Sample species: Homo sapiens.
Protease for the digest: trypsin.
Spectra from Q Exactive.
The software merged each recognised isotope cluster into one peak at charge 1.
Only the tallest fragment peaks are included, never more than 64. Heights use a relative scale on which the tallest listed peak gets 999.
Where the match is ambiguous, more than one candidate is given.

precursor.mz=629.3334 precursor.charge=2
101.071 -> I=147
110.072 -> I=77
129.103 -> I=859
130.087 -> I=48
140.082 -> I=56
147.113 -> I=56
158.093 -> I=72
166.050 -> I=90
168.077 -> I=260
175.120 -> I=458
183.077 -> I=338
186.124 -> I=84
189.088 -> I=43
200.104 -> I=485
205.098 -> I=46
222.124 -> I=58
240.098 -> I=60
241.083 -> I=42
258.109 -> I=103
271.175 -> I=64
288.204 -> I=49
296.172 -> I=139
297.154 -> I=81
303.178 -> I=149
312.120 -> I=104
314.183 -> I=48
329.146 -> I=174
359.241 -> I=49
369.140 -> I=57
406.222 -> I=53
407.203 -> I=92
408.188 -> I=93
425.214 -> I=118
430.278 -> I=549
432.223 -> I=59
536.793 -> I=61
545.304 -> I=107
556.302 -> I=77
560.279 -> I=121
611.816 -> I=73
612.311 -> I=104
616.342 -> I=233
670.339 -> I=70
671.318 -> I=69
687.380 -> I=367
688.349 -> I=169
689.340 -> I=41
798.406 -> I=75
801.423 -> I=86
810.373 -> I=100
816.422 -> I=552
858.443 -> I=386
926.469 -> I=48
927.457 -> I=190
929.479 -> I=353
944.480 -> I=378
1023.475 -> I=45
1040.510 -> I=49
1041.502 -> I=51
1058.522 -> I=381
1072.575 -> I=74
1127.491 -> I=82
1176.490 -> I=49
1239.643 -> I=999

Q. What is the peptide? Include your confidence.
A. QGKQEAADAALR (99%)

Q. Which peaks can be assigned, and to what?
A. y1 +R 175.120, y2 +L 288.204, y3 +A 359.241, y4 +A 430.278, y5 +D 545.304, y6 +A 616.342, y7 +A 687.380, y8 +E 816.422, y9 +Q 944.480, y10 +K 1072.575, y10(2+) 536.793, b3 +QGK 314.183, y2-NH3 271.175, y8-H2O 798.406, y9-H2O 926.469, y9-NH3 927.457, y11-H2O(2+) 556.302, b2-H2O 168.077, b3-H2O 296.172, b3-NH3 297.154, b4-NH3 425.214, b8-H2O 810.373, a1 101.071, a2 158.093, internal GK 186.124, internal QE-H2O 240.098, internal QE 258.109, internal QEA 329.146

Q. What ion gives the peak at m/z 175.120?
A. The identity of the m/z 175.120 peak is y1: the last residue (R), charge 1+.